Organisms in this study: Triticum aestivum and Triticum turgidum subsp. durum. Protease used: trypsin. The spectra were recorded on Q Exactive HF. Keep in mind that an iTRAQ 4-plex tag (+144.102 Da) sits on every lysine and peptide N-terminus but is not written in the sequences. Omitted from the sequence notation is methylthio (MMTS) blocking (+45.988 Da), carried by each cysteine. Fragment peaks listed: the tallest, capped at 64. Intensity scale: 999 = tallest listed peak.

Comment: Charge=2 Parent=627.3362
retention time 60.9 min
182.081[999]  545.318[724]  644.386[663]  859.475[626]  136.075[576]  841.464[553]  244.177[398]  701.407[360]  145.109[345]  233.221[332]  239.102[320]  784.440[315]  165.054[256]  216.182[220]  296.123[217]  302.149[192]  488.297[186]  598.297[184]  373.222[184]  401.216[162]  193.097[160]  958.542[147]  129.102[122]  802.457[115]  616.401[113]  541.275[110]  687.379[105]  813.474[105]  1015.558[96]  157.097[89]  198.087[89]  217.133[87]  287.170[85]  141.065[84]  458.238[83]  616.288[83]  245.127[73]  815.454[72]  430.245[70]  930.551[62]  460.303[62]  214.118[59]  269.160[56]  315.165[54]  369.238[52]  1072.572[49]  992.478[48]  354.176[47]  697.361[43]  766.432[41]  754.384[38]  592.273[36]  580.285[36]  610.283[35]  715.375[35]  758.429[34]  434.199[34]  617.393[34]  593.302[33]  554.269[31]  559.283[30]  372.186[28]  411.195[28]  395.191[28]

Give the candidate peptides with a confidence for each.
1) VPFGVGTGVGGY: 99%

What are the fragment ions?
129.102: GV-CO internal | 136.075: immonium Y | 145.109: intact tag | 157.097: GV internal | 182.081: y1 | 214.118: GVG internal | 216.182: a1 | 217.133: PF-CO internal | 239.102: y2 | 244.177: b1 | 245.127: PF internal | 296.123: y3 | 302.149: PFG internal | 315.165: GVGT internal | 395.191: y4 | 401.216: PFGV internal | 458.238: PFGVG internal | 460.303: a3 | 488.297: b3 | 545.318: b4 | 559.283: PFGVGT internal | 592.273: y7-H2O | 610.283: y7 | 644.386: b5 | 701.407: b6 | 784.440: b7-H2O | 802.457: b7 | 841.464: b8-H2O | 859.475: b8 | 930.551: a9 | 958.542: b9 | 992.478: y11-H2O | 1015.558: b10

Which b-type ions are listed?
b1, b3, b4, b5, b6, b7, b8, b9 and b10.

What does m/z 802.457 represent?
The ion observed at m/z 802.457 is b7. It represents the first 7 residues (VPFGVGT), charge 1+.